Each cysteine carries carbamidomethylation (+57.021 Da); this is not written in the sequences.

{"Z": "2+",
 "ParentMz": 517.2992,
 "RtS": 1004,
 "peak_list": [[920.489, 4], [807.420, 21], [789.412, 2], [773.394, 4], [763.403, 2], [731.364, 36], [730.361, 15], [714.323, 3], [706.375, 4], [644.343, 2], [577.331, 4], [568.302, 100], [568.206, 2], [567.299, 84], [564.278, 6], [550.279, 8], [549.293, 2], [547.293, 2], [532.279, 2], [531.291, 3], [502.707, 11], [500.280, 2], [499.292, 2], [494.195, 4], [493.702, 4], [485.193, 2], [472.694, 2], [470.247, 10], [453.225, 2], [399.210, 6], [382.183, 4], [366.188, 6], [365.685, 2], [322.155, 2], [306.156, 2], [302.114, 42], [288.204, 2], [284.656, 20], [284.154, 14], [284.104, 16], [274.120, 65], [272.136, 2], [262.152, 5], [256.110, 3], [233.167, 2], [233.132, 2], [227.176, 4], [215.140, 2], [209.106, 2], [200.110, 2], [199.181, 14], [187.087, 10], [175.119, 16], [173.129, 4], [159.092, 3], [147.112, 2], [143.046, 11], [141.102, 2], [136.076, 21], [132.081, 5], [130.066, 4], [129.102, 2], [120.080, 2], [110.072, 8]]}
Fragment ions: 175.119 -> y(1) +R, 577.331 -> y(5), 706.375 -> y(6) +E, 807.420 -> y(7) +T, 227.176 -> b(2) +II, 789.412 -> y(7)-18, 199.181 -> a(2)
Proposed sequence: IITETVTTR (0.90)
Modifications: none | Formula: C44H80N12O16 | Monoisotopic mass: 1032.5815 Da | Precursor mass error: +2.2 ppm | Intensity explained: 10% | Backbone bonds with an ion: 4 of 8 | Species: Bos taurus | Neutral mass: 1032.584 Da | Residues whose order the peaks leave open: T5-T8
Looks chimeric with: DWYPAHSR (2+, m/z 516.24): 262.152 -> y(2), 302.114 -> b(2), 399.210 -> y(3), 470.247 -> y(4), 567.299 -> y(5), 730.361 -> y(6)

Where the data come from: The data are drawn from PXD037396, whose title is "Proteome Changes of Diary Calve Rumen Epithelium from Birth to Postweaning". Species of origin: Bos taurus. The study follows how the rumen epithelium of dairy calves changes in protein make-up from birth to after weaning. Male Holstein calves were sampled at day 0, 30, 60 and 90 of age, five per age. Their rumen epithelium was profiled by label-free shotgun proteomics. Recorded for this sample: strain: Holstein; material: rumen epithelium. The protein sample was treated with trypsin for digestion. How were the spectra acquired? On Q Exactive HF, using HCD.